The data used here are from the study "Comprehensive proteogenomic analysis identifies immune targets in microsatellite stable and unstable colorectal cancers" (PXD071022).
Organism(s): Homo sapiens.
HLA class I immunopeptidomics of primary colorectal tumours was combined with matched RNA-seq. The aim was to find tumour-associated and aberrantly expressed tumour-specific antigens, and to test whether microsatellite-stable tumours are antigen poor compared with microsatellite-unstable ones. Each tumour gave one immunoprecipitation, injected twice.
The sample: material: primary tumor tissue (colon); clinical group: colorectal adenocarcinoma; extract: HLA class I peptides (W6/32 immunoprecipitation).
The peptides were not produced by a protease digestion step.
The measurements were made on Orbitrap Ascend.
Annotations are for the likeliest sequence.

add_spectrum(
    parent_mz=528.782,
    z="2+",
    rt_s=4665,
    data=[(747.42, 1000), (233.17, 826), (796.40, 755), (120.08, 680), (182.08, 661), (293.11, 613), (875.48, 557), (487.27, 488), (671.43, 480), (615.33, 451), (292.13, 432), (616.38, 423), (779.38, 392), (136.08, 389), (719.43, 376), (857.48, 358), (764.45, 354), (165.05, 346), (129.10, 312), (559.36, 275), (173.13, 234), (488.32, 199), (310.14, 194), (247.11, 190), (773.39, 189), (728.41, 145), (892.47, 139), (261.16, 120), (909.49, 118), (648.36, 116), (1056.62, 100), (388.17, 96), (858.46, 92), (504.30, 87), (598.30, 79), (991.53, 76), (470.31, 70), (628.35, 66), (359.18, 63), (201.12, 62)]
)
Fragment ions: y1+ at 182.08, y2+ at 310.14, y7+ at 796.40, y8+ at 909.49, b2+ at 261.16, b4+ at 488.32, b5+ at 559.36, b6+ at 616.38, b7+ at 747.42, b8+ at 875.48, y2-H2O+ at 292.13, y2-NH3+ at 293.11, y7-NH3+ at 779.38, y8-NH3+ at 892.47, b4-H2O+ at 470.31, b8-H2O+ at 857.48, b8-NH3+ at 858.46, a2+ at 233.17, a7+ at 719.43, int VAGM at 359.18, int AGMQ at 388.17, F immonium at 120.08, Y immonium at 136.08
Ranking:
1. FLKVAGMQY (confidence 99%)
Mods: none
Elemental formula: C50H77N11O12S
Monoisotopic mass: 1055.5474 Da
Bond coverage: 7 of 8
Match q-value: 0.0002
Order taken from the database: K3-V4